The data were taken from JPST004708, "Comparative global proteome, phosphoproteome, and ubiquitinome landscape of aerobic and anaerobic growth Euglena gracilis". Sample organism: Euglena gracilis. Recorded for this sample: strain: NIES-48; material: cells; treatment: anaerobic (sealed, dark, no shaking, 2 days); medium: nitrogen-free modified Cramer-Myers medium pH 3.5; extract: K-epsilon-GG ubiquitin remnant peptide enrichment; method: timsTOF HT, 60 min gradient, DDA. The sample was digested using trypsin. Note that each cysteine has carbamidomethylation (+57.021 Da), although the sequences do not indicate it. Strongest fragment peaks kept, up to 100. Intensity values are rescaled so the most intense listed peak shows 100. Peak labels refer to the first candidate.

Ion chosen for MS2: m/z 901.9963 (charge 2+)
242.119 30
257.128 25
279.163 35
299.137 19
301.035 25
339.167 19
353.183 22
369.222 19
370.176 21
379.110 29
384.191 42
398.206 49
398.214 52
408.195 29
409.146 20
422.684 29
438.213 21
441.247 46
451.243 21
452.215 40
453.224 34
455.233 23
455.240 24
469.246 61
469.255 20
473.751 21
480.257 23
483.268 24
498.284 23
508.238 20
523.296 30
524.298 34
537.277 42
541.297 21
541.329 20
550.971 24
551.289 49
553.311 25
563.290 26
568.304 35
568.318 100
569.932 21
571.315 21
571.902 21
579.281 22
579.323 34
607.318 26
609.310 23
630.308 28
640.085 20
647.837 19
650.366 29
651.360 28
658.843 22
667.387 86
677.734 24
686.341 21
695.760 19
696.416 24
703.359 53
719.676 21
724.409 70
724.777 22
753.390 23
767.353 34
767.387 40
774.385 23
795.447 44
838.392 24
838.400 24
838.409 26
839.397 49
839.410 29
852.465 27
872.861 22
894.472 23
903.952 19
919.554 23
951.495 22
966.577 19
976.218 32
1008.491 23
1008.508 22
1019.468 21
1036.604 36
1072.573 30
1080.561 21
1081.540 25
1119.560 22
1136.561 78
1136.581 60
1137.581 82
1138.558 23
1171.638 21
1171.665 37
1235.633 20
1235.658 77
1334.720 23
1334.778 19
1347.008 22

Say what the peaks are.
579.323 y5 | 767.387 y7 | 838.409 y8 | 951.495 y9 | 1008.508 y10 | 1136.581 y12 | 1235.658 y13 | 1334.720 y14 | 703.359 y15++ | 469.255 b5 | 568.318 b6 | 667.387 b7 | 724.409 b8 | 795.447 b9 | 852.465 b10 | 1036.604 b12 | 1072.573 y12-CH4SO | 1119.560 y12-NH3 | 1171.638 y13-CH4SO | 609.310 y13-H2O++ | 658.843 y14-H2O++ | 650.366 b7-NH3 | 1137.581 y12 isotope

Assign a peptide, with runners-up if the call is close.
ALNVAVVGAGLAGMITAM[Oxidation]K, highly likely; ALNVAVVGAGLAGM[Oxidation]ITAMK, less likely

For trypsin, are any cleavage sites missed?
No.